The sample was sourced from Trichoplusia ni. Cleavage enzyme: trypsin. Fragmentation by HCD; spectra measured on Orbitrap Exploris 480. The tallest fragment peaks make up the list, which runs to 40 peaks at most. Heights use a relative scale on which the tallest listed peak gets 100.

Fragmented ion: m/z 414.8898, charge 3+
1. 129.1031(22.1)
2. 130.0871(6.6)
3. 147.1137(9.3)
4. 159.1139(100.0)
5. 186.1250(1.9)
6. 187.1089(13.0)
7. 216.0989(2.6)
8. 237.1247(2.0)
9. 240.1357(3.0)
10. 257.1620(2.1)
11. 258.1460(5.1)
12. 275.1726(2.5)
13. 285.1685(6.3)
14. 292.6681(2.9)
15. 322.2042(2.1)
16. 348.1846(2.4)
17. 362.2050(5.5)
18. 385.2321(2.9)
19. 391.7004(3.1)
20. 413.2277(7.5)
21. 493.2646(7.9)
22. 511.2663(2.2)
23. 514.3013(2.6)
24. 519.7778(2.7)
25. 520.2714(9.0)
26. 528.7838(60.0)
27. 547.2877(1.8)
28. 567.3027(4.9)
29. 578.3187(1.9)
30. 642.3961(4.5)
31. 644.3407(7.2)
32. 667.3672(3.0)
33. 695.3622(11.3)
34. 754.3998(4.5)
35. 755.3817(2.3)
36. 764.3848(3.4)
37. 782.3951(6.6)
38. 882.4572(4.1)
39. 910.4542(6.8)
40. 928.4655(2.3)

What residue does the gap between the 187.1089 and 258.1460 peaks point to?
The step is 71.0371; alanine (A) has residue mass 71.0371 and matches it.

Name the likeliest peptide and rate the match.
1. SVAGRQPGQSQK, probability 99%

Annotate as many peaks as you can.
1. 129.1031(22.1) [y1-H2O]
2. 130.0871(6.6) [y1-NH3]
3. 147.1137(9.3) [y1]
4. 159.1139(100.0) [a2]
5. 186.1250(1.9) [?]
6. 187.1089(13.0) [b2]
7. 216.0989(2.6) [internal QS]
8. 237.1247(2.0) [y4-NH3(2+)]
9. 240.1357(3.0) [b3-H2O]
10. 257.1620(2.1) [y2-H2O]
11. 258.1460(5.1) [b3]
12. 275.1726(2.5) [y2]
13. 285.1685(6.3) [internal RQ]
14. 292.6681(2.9) [?]
15. 322.2042(2.1) [?]
16. 348.1846(2.4) [?]
17. 362.2050(5.5) [y3]
18. 385.2321(2.9) [?]
19. 391.7004(3.1) [?]
20. 413.2277(7.5) [internal AGRQ]
21. 493.2646(7.9) [y9(2+)]
22. 511.2663(2.2) [?]
23. 514.3013(2.6) [?]
24. 519.7778(2.7) [y10-H2O(2+)]
25. 520.2714(9.0) [y10-NH3(2+)]
26. 528.7838(60.0) [y10(2+)]
27. 547.2877(1.8) [y5]
28. 567.3027(4.9) [?]
29. 578.3187(1.9) [y11(2+)]
30. 642.3961(4.5) [?]
31. 644.3407(7.2) [y6]
32. 667.3672(3.0) [?]
33. 695.3622(11.3) [?]
34. 754.3998(4.5) [?]
35. 755.3817(2.3) [?]
36. 764.3848(3.4) [?]
37. 782.3951(6.6) [?]
38. 882.4572(4.1) [?]
39. 910.4542(6.8) [?]
40. 928.4655(2.3) [?]

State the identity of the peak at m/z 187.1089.
It is b2 at m/z 187.1089: the first 2 residues (SV), charge 1+.

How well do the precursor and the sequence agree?
m/z calculated: 414.8898. Resulting error: -0.1 ppm.

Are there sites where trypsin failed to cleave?
The number of missed sites is 1: after R5.

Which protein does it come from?
Protein PRRC2C-like (LOC113493000, A0A7E5VE28), residues 1228 to 1239.